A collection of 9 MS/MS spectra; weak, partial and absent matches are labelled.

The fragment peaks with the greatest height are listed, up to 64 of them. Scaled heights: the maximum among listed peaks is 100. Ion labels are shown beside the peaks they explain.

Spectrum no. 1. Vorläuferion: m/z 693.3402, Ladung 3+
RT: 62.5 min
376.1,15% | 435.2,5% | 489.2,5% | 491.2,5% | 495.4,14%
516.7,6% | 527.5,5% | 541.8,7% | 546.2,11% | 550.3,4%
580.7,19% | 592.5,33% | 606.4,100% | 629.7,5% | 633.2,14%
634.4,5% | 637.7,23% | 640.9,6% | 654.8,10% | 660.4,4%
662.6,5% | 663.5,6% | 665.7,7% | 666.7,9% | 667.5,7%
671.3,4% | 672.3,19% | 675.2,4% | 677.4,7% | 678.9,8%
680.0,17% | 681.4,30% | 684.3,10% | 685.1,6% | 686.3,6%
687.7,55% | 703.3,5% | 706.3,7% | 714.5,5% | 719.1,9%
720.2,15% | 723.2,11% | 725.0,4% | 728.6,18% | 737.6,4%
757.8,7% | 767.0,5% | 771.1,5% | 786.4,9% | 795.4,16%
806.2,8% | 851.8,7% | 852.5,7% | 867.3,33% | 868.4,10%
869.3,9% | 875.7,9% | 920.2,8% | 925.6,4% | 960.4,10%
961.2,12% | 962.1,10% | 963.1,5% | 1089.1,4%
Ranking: none found

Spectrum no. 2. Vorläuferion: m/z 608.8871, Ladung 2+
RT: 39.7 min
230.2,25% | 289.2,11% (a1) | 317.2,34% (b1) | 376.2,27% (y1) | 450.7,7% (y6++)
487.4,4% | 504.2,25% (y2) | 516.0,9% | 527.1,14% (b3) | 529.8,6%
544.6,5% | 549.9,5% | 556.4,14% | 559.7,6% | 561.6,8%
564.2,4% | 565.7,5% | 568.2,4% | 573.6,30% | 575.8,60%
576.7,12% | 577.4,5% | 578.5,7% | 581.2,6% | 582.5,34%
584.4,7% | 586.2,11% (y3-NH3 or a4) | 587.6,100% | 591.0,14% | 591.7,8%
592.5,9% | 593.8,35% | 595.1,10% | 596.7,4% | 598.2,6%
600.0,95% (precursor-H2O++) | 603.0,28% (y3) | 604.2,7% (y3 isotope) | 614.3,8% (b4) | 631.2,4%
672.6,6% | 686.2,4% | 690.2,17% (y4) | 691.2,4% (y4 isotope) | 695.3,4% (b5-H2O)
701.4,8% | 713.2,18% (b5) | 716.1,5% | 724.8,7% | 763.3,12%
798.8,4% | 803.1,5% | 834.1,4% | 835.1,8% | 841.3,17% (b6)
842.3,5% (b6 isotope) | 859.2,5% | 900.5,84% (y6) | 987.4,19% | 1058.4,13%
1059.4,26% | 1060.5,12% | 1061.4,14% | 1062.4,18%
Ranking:
* (+229.16)-SPLSVQK(+229.16) (90%)

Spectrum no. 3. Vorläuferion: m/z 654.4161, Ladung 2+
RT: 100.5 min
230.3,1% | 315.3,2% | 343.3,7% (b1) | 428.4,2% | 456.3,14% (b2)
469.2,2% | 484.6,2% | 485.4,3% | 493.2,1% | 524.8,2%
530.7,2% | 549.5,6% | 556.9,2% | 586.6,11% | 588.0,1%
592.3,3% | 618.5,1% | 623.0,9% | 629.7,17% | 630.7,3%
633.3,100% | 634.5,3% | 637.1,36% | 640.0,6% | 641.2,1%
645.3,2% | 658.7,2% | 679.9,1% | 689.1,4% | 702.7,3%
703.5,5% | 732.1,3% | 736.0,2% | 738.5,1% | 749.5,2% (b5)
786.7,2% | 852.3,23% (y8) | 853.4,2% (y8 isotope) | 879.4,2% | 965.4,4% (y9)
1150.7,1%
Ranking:
* (+229.16)-LIPPVPSISR (65%)

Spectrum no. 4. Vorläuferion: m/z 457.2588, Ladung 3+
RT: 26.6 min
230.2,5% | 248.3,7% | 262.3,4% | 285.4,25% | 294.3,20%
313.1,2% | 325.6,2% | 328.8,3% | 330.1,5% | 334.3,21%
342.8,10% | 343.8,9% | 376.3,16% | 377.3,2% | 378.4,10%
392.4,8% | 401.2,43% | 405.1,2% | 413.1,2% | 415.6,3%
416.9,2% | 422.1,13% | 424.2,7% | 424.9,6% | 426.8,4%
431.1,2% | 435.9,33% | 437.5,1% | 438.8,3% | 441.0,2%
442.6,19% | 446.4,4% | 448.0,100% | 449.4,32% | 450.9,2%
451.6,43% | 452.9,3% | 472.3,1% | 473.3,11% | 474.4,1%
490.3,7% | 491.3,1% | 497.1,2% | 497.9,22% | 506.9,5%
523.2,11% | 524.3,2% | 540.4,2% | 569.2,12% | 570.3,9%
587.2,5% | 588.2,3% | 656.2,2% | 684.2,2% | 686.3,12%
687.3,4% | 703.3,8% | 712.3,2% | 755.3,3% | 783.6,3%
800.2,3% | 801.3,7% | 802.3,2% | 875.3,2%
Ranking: unidentified

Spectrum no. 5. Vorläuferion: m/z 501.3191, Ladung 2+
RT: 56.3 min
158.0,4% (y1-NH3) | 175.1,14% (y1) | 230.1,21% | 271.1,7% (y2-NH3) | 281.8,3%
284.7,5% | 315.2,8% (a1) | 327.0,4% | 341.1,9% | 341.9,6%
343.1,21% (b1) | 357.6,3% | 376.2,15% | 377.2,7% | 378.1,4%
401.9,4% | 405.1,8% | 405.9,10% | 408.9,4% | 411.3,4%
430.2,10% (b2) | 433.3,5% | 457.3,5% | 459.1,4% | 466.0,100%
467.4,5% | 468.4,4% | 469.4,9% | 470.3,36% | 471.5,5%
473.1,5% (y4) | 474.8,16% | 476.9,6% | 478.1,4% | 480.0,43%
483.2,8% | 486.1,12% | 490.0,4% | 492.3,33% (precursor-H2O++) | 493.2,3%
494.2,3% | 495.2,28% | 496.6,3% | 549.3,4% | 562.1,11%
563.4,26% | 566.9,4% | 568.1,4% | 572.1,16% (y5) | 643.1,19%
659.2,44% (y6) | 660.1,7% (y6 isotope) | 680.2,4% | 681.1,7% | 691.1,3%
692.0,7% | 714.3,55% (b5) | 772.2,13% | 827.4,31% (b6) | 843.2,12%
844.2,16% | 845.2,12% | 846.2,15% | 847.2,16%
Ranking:
* (+229.16)-ISVGQIR (40%)
* (+229.16)-ISAAAALR (20%)

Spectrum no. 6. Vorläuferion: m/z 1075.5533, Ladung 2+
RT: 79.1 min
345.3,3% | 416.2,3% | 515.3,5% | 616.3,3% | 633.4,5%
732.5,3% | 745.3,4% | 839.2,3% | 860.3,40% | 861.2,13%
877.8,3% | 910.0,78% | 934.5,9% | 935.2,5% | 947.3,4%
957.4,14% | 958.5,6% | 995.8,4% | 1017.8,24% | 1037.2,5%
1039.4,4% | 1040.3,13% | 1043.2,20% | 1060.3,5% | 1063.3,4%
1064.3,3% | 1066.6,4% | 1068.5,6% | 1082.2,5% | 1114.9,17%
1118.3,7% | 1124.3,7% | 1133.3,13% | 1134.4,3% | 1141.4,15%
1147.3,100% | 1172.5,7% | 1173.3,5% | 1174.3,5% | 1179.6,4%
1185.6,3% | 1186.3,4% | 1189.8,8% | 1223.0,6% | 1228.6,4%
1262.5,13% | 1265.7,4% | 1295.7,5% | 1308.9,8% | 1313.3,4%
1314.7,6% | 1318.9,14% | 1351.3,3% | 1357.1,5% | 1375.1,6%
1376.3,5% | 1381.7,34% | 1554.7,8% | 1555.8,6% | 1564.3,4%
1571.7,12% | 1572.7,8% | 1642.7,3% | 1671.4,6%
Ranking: no peptide assigned

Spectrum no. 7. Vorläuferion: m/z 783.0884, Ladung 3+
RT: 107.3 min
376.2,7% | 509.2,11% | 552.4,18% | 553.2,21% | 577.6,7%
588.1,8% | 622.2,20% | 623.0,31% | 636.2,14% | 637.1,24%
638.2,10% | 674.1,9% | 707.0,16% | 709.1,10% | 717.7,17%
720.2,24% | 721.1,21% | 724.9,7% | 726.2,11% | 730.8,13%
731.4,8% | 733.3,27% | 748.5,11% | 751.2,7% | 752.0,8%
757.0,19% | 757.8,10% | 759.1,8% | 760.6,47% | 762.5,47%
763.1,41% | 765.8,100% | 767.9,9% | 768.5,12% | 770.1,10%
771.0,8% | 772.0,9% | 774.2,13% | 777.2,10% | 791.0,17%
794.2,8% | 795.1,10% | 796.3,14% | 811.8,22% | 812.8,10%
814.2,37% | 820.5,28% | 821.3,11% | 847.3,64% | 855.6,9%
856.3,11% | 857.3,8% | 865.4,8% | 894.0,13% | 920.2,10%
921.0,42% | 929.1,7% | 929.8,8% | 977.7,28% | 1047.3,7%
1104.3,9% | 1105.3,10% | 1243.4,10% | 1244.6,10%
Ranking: unknown

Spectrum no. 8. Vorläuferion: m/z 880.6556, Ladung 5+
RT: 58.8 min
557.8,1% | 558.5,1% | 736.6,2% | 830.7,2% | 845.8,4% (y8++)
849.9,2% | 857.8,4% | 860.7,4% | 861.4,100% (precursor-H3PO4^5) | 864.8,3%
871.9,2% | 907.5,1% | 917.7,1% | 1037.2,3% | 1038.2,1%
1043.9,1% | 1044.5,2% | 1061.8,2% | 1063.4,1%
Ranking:
* (+229.16)-EGK(+229.16)PEDEVEPEDEEK(+229.16)S(+79.97)DEEEK(+229.16)PDK(+229.16)K(+229.16) (45%)

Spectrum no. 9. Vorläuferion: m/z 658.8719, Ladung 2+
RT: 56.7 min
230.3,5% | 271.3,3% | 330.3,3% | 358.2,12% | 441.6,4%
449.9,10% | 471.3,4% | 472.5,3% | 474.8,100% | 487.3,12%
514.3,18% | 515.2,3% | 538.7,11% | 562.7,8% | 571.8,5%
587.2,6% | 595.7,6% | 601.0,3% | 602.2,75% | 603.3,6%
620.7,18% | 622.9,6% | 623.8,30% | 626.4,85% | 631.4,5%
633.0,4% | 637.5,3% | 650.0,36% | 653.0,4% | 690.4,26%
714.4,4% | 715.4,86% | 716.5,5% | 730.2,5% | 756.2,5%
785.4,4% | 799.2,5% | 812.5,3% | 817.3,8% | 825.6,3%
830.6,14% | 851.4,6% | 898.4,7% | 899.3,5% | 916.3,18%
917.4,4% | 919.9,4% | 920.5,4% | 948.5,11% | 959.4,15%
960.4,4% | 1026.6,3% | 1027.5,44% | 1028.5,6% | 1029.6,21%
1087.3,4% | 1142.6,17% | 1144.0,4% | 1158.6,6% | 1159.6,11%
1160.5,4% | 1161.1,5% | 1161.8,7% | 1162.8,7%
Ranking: unidentified

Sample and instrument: Material from Mus musculus was analysed. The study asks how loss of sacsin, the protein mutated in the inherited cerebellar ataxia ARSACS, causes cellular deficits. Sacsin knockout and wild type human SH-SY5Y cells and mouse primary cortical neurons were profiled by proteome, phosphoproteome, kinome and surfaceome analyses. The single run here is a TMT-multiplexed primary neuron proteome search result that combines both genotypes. The protease here was trypsin. The peptide ions were fragmented by CID. The fragment scans are low resolution (about ±0.5 m/z).